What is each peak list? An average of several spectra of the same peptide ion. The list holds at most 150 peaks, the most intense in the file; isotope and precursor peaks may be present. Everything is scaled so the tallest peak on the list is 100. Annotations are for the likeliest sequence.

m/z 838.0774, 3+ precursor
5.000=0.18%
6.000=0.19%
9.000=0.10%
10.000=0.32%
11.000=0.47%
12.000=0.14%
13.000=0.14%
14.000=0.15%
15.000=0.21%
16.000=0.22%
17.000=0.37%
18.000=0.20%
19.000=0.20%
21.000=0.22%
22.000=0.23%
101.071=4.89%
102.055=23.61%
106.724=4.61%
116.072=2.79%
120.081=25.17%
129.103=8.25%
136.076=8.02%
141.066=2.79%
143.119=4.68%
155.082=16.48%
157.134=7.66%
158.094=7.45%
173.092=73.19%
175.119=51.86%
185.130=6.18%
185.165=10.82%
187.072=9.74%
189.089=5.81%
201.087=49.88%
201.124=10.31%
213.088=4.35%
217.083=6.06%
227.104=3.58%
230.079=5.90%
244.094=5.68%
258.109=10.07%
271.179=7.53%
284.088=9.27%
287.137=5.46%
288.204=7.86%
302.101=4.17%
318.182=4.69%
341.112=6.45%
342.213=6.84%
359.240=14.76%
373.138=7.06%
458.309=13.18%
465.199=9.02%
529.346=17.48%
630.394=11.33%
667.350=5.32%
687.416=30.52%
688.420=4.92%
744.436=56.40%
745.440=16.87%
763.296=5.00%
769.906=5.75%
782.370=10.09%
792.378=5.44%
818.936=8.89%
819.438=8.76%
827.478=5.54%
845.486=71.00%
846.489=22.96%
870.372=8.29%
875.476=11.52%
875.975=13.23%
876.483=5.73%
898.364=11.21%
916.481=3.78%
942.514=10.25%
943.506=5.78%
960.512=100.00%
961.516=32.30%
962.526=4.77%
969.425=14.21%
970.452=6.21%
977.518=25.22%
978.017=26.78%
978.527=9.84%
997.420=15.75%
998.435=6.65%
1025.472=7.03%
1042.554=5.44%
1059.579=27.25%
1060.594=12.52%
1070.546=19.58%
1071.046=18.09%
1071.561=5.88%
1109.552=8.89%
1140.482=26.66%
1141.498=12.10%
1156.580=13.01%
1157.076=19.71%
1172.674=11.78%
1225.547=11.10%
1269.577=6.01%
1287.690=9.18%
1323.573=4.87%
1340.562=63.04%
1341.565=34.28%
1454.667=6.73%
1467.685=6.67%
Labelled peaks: 102.06 (Imm-E), 120.08 (Imm-F), 157.13 (AI-CO internal), 158.09 (y1-NH3), 173.09 (a2), 175.12 (y1), 185.13 (AI internal), 187.07 (EG internal), 189.09 (DT-CO internal), 201.09 (b2), 217.08 (DT internal), 230.08 (GDG internal), 258.11 (b3), 271.18 (y2-NH3), 284.09 (EGD-H2O internal), 287.14 (GGTA internal), 288.20 (y2), 302.10 (EGD internal), 318.18 (GFI internal), 342.21 (y3-NH3), 359.24 (y3), 373.14 (b4), 458.31 (y4), 529.35 (y5), 630.39 (y6), 687.42 (y7), 688.42 (y7 isotope), 744.44 (y8), 745.44 (y8 isotope), 827.48 (y9-H2O), 845.49 (y9), 846.49 (y9 isotope), 870.37 (a9), 898.36 (b9), 960.51 (y10), 961.52 (y10 isotope), 962.53 (y10 2nd isotope), 969.43 (a10), 997.42 (b10), 998.44 (b10 isotope), 1042.55 (y11-NH3), 1059.58 (y11), 1060.59 (y11 isotope), 1070.55 (y21++), 1071.05 (y21++ isotope), 1071.56 (y21++ 2nd isotope), 1156.58 (y23++), 1157.08 (y23++ isotope), 1172.67 (y12), 1225.55 (b12), 1287.69 (y13), 1340.56 (b13), 1341.57 (b13 isotope)
Top candidate: AEGDGEGFIVIDDLVDTGGTAVAIR plus a sodium ion in place of a proton (+21.982 Da), site not determined
Probability correct: 99%
Organism: Escherichia coli

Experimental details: Sample origin: Escherichia coli. These are HCD spectra.